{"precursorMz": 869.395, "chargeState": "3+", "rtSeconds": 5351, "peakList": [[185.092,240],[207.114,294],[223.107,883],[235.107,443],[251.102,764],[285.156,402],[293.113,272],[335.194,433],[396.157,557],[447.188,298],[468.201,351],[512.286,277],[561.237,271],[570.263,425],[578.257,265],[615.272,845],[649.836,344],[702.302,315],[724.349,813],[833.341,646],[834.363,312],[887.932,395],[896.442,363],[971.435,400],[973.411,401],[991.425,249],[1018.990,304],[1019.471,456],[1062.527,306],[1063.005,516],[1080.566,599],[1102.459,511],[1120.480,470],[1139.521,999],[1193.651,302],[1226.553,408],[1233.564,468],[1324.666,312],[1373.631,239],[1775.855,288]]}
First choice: RVM[Oxidation]EN[Deamidated]GEWTLFSPASC[Carbamidomethyl]PDLHDK
Chance of being right: 0.75
Competing matches: none found
Peak labels:
y10 1139.52
b7 833.34
b9-18 1102.46
b9 1120.48
b10 1233.56
y10(2+) 570.26
y11 1226.55
y8 971.44
y4 512.29
int. PDLHD 578.26
y12 1373.63

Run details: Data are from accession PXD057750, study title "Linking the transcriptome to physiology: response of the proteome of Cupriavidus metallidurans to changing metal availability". Derived from Cupriavidus metallidurans CH34. Experimental condition: medium: Tris-buffered mineral salt medium with sodium gluconate. Enzymatic digestion was performed using trypsin. How were the spectra acquired? On Orbitrap Exploris 480, using HCD.